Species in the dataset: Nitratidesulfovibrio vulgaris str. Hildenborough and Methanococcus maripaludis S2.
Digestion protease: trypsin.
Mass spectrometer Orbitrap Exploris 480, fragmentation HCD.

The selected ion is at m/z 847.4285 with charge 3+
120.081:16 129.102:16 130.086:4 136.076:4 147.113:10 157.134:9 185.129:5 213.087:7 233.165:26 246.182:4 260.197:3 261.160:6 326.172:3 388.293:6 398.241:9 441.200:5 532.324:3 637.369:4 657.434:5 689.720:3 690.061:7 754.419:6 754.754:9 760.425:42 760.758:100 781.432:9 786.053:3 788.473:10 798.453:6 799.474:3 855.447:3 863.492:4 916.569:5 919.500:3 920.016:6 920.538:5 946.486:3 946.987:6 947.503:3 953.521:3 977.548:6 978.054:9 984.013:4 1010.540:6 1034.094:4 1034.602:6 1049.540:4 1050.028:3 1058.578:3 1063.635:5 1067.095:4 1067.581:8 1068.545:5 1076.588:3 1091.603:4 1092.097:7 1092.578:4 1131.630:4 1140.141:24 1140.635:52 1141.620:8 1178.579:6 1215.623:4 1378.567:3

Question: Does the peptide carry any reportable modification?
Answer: Nope.

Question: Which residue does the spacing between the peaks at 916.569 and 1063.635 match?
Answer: The two peaks differ by 147.066; this matches phenylalanine (F), residue mass 147.068.

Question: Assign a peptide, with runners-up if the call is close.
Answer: AIEEMEKSDSEEVFKMAGGILVK
How sure: very high, 99%

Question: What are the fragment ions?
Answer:
mz,ion
120.081,imm. F
129.102,y1-H2O
130.086,y1-NH3
147.113,y1
157.134,a2
185.129,b2
246.182,y2
532.324,y10++
637.369,y12-H2O++
657.434,y7
754.419,y14++
786.053,y21+++
788.473,y8
855.447,y16++
916.569,y9
919.500,y17++
984.013,y18++
1049.540,y19++
1063.635,y10
1178.579,y21++
1378.567,b12
Looks chimeric with: YMDNNEFDVVVFDTAPTGHTLR [z=3] - y7 781.432, y9 953.521, y10 1068.545, y11 1215.623